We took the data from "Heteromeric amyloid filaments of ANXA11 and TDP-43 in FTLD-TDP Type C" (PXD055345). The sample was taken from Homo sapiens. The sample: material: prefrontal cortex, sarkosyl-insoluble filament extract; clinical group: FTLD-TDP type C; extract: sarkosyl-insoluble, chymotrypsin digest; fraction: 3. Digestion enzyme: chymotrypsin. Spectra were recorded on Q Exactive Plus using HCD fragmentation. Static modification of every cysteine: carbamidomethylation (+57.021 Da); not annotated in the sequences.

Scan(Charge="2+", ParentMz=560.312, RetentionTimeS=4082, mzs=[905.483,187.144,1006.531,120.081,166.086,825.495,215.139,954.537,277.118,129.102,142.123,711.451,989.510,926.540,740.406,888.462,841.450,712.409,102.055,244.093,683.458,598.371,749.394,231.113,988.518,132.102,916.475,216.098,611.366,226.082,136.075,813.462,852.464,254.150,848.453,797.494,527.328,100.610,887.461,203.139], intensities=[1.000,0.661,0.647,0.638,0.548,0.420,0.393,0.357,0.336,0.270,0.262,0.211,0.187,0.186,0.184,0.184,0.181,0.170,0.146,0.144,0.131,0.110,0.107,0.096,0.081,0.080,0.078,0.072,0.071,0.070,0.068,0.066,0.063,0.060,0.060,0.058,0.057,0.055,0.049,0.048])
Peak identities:
102.055  immonium E
120.081  immonium F
166.086  y1
187.144  a2
215.139  b2
216.098  int(NE-CO)
226.082  int(NE-H2O)
244.093  int(NE)
254.150  b3-H2O
277.118  y2-H2O
527.328  b5
598.371  b6
683.458  a7
711.451  b7
749.394  y6
797.494  a8
825.495  b8
888.462  y8-NH3
905.483  y8
926.540  a9
954.537  b9
988.518  y9-H2O
989.510  y9-NH3
1006.531  y9
Suggested sequence: ITGVRAINEF (confidence 0.99)
Mods: none
Chemical formula: C50H82N14O15
Theoretical neutral mass: 1118.6084 Da
Bonds covered: 8 of 9
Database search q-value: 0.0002
From protein: Proton-coupled zinc antiporter SLC30A9, mitochondrial (SLC30A9, Q6PML9)
Residues: 131-140
Protein's organism: Homo sapiens
Neutral mass: 1118.609 Da
Residues whose order the peaks leave open: G3-V4